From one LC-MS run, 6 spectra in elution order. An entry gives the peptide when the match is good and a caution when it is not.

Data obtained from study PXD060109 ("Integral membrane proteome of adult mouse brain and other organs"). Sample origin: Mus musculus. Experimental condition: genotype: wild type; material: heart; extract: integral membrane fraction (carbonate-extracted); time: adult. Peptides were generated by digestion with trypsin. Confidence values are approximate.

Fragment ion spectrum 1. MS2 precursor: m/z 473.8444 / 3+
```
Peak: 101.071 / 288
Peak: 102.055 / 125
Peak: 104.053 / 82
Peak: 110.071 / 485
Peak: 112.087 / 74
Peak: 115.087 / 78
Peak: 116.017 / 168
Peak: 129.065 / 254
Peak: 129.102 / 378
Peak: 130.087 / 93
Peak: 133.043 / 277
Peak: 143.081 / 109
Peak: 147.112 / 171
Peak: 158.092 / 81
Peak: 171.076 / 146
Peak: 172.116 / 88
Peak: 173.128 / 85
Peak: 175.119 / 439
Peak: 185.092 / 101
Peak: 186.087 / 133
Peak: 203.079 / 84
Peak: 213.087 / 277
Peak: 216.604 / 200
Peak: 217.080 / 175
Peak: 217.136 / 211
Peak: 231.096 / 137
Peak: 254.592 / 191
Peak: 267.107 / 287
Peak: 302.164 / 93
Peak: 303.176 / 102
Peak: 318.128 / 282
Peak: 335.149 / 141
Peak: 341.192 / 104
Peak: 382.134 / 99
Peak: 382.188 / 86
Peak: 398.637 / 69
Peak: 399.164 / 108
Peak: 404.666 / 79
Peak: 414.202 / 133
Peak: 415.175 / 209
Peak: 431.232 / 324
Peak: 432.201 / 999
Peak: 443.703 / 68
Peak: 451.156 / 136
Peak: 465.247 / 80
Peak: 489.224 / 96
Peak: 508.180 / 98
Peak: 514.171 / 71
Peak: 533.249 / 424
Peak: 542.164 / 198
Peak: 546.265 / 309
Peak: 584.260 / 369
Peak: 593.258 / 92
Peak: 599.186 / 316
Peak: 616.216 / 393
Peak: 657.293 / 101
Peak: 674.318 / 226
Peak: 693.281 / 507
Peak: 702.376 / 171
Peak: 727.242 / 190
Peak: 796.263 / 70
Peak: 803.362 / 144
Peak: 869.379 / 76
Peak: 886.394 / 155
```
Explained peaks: 101.071 imm Q | 102.055 imm E | 110.071 imm H | 112.087 imm R-NH3 | 133.043 imm C(cam) | 158.092 y1-NH3 | 175.119 y1 | 216.604 y3²⁺ | 267.107 b2 | 335.149 y2 | 382.134 b3 | 415.175 y3-NH3 | 432.201 y3 | 514.171 a4 | 533.249 y4 | 542.164 b4 | 599.186 b5 | 693.281 y5 | 727.242 b6
Hits:
1. HES(+27.99)C(+57.02)GQC(+57.02)TPC(+57.02)R [fairly high, 85%]
2. (+27.99)-HESC(+57.02)GQC(+57.02)TPC(+57.02)R [very low, 5%]
Modified residues: formylation on S3, carbamidomethylation on C4, carbamidomethylation on C7 and carbamidomethylation on C10 | Precursor mass error: -0.8 ppm | Backbone bonds with an ion: 9 of 10 | Order not shown by the fragments: H1-E2

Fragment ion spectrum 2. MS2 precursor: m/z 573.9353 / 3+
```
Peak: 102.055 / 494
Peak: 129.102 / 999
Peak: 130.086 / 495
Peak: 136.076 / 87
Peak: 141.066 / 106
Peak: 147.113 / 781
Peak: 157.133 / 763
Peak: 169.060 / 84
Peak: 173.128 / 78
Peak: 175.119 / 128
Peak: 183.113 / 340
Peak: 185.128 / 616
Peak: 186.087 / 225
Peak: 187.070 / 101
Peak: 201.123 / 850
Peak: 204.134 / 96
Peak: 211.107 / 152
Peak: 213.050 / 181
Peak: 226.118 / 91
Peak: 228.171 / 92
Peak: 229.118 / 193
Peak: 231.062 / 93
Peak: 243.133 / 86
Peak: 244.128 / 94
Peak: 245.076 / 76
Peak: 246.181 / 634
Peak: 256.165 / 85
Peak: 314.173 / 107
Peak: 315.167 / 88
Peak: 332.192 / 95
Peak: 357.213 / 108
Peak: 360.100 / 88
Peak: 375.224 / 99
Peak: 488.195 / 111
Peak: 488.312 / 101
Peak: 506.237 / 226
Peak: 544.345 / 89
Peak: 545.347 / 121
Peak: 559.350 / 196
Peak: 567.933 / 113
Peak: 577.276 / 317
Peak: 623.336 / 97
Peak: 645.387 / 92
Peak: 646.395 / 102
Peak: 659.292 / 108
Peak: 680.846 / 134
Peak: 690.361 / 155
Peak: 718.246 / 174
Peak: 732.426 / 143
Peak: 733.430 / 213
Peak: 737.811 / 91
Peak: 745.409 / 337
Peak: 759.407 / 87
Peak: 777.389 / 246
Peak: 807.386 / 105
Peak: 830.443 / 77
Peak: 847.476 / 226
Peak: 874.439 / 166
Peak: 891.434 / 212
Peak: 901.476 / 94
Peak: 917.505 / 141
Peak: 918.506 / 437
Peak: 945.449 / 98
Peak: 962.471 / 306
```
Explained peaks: 102.055 imm E | 129.102 y1-H2O | 130.086 y1-NH3 | 147.113 y1 | 213.050 b2-H2O | 228.171 y2-H2O | 231.062 b2 | 246.181 y2 | 314.173 int. EAL | 315.167 int. KEG | 357.213 y3-H2O | 360.100 b3 | 375.224 y3 | 488.195 b8²⁺ | 488.312 y4 | 559.350 y5 | 567.933 prec-H2O³⁺ | 623.336 y11²⁺ | 680.846 y12²⁺ | 718.246 b6 | 737.811 b13²⁺ | 745.409 y7 | 874.439 y8
Hits:
1. (+27.99)-SDEDKDKEGEALEVK [medium, 80%]
2. S(+27.99)DEDKDKEGEALEVK [very low, 10%]

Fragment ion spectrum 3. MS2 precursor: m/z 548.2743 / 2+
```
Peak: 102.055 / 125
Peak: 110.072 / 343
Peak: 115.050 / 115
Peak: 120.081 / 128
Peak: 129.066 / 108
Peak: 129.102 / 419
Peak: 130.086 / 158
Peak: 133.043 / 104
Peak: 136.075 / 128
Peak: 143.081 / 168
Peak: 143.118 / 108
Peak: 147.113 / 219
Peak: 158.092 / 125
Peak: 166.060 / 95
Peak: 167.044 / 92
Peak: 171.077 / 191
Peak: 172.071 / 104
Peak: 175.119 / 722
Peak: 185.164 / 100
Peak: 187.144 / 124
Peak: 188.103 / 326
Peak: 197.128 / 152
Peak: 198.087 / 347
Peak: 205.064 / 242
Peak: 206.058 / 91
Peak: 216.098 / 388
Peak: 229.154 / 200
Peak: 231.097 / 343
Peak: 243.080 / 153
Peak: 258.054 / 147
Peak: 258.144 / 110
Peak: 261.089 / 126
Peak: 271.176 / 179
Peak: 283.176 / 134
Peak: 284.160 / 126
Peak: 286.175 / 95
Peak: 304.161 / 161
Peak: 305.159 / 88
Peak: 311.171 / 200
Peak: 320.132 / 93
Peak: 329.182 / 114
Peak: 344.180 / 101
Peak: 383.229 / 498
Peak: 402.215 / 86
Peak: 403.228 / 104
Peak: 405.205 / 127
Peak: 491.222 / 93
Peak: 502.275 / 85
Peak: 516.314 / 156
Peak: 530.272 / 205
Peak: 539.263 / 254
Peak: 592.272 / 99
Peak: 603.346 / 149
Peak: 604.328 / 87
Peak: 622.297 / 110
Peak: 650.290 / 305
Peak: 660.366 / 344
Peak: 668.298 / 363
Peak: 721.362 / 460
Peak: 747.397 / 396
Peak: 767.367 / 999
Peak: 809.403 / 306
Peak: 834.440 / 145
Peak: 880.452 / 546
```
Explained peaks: 136.075 imm Y | 158.092 y1-NH3 | 175.119 y1 | 188.103 a2 | 198.087 b2-H2O | 216.098 b2 | 311.171 b3-H2O | 329.182 b3 | 650.290 y5-H2O | 668.298 y5 | 767.367 y6 | 880.452 y7
Hits:
1. NTIVT(+27.99)SYNR [medium, 80%]
2. NTIVTS(+27.99)YNR [very low, 10%]

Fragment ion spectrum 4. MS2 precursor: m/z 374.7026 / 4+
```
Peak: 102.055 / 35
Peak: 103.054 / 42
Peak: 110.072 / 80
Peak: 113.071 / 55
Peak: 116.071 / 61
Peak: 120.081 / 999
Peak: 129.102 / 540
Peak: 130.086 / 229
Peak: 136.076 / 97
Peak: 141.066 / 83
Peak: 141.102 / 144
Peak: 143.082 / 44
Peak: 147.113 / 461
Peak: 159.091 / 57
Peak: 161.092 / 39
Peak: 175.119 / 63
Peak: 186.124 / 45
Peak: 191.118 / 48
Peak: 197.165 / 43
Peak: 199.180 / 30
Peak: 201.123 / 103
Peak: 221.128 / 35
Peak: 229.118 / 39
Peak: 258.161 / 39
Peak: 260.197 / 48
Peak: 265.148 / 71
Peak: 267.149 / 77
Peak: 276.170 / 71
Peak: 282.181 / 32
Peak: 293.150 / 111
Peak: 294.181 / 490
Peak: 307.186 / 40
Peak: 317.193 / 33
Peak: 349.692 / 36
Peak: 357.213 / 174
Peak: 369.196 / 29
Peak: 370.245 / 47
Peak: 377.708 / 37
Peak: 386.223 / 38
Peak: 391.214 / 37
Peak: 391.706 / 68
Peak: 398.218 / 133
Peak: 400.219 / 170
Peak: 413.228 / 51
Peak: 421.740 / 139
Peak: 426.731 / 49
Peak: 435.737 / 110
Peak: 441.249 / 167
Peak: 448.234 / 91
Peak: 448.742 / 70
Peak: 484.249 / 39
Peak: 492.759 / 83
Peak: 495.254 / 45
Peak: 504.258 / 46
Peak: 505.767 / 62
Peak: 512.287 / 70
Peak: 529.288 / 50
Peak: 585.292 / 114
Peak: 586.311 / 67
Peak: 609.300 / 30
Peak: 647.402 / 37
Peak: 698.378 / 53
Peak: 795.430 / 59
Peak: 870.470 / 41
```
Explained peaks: 102.055 imm E | 120.081 imm F | 129.102 y1-H2O | 130.086 y1-NH3 | 141.102 b2-H2O²⁺ | 147.113 y1 | 186.124 b1 | 221.128 y3²⁺ | 267.149 b7³⁺ | 276.170 y2-H2O | 282.181 b2-NH3 | 294.181 y2 | 307.186 b5²⁺ | 370.245 b3 | 391.214 b7-H2O²⁺ | 391.706 b7-NH3²⁺ | 400.219 b7²⁺ | 426.731 b8-H2O²⁺ | 435.737 b8²⁺ | 441.249 y3 | 484.249 b9-NH3²⁺ | 492.759 b9²⁺ | 512.287 y4 | 609.300 y5-NH3 | 870.470 b8
Hits:
1. (+57.02)-KIAKDEGANAFFK [low, 40%]
2. K(+57.02)IAKDEGANAFFK [very low, 30%]

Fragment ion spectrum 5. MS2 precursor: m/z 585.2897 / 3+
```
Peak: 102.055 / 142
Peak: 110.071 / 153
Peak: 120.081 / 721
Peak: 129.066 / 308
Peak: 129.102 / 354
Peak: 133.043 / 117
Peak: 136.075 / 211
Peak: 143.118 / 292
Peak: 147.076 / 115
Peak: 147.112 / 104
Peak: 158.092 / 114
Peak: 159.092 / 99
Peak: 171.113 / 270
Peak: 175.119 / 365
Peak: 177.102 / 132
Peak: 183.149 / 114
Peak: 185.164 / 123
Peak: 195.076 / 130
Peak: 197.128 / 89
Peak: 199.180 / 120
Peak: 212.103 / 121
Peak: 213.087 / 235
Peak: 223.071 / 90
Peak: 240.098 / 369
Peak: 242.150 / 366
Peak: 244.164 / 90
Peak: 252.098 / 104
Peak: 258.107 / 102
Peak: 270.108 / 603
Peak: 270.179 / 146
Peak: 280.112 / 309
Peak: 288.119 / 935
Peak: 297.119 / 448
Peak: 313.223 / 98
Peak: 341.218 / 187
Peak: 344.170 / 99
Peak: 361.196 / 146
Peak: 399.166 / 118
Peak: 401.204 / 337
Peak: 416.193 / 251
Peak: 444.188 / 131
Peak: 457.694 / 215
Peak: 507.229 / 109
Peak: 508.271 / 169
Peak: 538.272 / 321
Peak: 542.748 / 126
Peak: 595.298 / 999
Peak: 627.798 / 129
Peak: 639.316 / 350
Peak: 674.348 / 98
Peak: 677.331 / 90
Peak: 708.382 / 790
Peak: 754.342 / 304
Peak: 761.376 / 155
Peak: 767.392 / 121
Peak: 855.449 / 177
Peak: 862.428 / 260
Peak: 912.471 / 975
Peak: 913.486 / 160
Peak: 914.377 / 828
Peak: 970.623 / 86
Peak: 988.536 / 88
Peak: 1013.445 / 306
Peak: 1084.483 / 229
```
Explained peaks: 102.055 a1 | 110.071 imm H | 133.043 imm C(cam) | 158.092 y1-NH3 | 175.119 y1 | 213.087 b2-H2O | 242.150 int. GLA | 270.108 b3-H2O | 270.179 int. GLV | 288.119 b3 | 341.218 int. VGLA | 401.204 b4 | 457.694 y7²⁺ | 507.229 y8²⁺ | 538.272 y4 | 542.748 y9²⁺ | 627.798 y11²⁺ | 639.316 y5 | 677.331 y12²⁺ | 754.342 y6 | 914.377 y7 | 1013.445 y8 | 1084.483 y9
Hits:
1. (+27.99)-TTGLVGLAVC(+57.02)DTPHER [medium, 80%]
2. TT(+27.99)GLVGLAVC(+57.02)DTPHER [very low, 5%]

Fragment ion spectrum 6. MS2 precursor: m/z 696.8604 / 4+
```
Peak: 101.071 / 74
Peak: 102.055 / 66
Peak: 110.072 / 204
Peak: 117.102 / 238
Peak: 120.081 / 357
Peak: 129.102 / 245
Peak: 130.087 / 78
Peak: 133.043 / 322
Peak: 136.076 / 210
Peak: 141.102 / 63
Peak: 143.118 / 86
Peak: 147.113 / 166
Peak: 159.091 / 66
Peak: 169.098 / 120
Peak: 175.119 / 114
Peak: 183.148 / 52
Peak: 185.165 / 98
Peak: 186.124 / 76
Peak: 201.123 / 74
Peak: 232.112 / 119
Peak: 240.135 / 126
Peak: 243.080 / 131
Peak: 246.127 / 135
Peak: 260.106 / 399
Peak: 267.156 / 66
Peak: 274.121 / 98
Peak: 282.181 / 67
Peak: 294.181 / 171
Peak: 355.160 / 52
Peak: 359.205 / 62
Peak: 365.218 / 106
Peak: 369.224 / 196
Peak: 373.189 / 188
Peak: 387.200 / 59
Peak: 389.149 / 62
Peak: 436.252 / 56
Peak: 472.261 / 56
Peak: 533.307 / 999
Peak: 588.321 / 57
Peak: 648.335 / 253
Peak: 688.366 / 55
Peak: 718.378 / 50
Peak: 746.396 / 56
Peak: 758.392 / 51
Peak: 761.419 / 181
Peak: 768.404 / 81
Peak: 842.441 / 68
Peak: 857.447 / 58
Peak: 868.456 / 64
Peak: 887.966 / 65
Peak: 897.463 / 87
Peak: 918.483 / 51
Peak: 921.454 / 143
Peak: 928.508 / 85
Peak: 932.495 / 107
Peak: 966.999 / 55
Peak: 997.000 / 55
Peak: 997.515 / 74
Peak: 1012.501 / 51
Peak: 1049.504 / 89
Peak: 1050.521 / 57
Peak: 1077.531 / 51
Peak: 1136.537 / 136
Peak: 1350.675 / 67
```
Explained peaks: 101.071 imm Q | 102.055 imm E | 110.072 imm H | 120.081 imm F | 129.102 y1-H2O | 130.087 y1-NH3 | 133.043 imm C(cam) | 141.102 int. PA-CO | 147.113 y1 | 169.098 int. PA | 201.123 int. LS | 232.112 a2 | 240.135 int. PAA | 246.127 int. C(+57.02)L-CO | 260.106 b2 | 267.156 y5²⁺ | 274.121 int. C(+57.02)L | 294.181 y2 | 355.160 int. DPAA | 365.218 y3 | 373.189 b3 | 387.200 int. PAAF | 389.149 int. C(+57.02)LD | 436.252 y4 | 472.261 b4 | 533.307 y5 | 648.335 y6 | 761.419 y7 | 768.404 b14²⁺ | 842.441 y24³⁺ | 857.447 b7 | 868.456 b16²⁺ | 887.966 b17-H2O²⁺ | 921.454 y8 | 928.508 b8 | 932.495 b18²⁺ | 1012.501 b19²⁺ | 1049.504 y10 | 1136.537 y11 | 1350.675 y13
Hits:
1. VC(+57.02)LVEK(+57.02)AAQIGAHTLSGAC(+57.02)LDPAAFK [low, 60%]
2. VC(+57.02)LVEKAAQIGAH(+57.02)TLSGAC(+57.02)LDPAAFK [very low, 10%]